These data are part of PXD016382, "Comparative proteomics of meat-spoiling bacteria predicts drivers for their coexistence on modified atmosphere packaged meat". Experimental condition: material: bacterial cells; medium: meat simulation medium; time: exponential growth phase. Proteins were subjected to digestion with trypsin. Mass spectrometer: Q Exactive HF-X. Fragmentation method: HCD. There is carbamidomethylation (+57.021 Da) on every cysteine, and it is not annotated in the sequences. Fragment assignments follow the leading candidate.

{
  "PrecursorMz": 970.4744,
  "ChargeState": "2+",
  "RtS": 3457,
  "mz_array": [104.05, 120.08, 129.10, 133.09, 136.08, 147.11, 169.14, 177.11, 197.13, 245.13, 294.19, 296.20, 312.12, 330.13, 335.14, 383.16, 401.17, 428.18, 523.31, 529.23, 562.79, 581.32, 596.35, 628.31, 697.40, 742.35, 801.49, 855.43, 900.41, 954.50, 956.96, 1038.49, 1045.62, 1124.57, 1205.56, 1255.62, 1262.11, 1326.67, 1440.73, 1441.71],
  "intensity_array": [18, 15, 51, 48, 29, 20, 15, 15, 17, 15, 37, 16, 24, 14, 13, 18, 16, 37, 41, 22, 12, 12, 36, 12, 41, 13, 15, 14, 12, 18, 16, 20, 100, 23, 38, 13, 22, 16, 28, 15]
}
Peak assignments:
129.10: y1-H2O
294.19: y2
1440.73: y13
312.12: b3-H2O
147.11: y1
954.50: y8
383.16: b4-H2O
1326.67: y12
401.17: b4
120.08: imm. F
330.13: b3
855.43: y7
742.35: y6
Proposed sequence: EEAAVNGDTVVIDFEGFK
Confidence: 90%
Alternative assignments: nothing close
PTMs: none; Calculated monoisotopic mass: 1938.9211 Da; Intensity explained: 30%; Bonds covered: 9 of 17; Source protein: Trigger factor (tig, A0A4R9CHU2); Protein's organism: Carnobacterium divergens; Residues whose order the peaks leave open: E1-A3, G7-V10, D13-G16